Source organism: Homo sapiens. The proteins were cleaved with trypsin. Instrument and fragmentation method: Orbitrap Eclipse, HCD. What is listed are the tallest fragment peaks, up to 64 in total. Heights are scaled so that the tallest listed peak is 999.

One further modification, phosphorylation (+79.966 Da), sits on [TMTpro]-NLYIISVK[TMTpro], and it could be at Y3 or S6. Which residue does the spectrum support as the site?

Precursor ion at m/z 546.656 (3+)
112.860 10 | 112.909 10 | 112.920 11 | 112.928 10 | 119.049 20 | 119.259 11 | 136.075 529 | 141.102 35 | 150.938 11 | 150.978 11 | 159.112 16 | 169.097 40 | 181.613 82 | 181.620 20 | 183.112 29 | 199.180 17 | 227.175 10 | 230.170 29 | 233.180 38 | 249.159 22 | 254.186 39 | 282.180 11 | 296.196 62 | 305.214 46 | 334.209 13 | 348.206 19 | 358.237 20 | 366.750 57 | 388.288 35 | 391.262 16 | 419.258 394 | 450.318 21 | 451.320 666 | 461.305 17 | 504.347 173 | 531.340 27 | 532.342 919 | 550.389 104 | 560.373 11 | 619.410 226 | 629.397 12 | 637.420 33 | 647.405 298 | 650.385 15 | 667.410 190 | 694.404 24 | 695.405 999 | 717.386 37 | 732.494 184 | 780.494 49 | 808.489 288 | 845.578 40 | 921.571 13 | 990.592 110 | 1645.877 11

The peptide is [TMTpro]-NLYIIS[Phospho]VK[TMTpro]; the site is S6. S6, not Y3, is consistent with b_3 at 695.405, y_3 at 717.386 and b_4 at 808.489.

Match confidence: 99%
Peak labels: b_3 (695.405), b_2 (532.342), y_1 (451.320), Imm-Y (136.075), b_1 (419.258), b_4 (808.489), y_3-98 (619.410), a_3 (667.410), y_4-98 (732.494), a_2 (504.347), b_6-98 (990.592), y_2 (550.389), y_4-98^2+ (366.750), a_4 (780.494), intact tag (305.214), y_5-98 (845.578), y_3 (717.386), internal II-28 (199.180), a_1 (391.262), b_5 (921.571), internal II (227.175)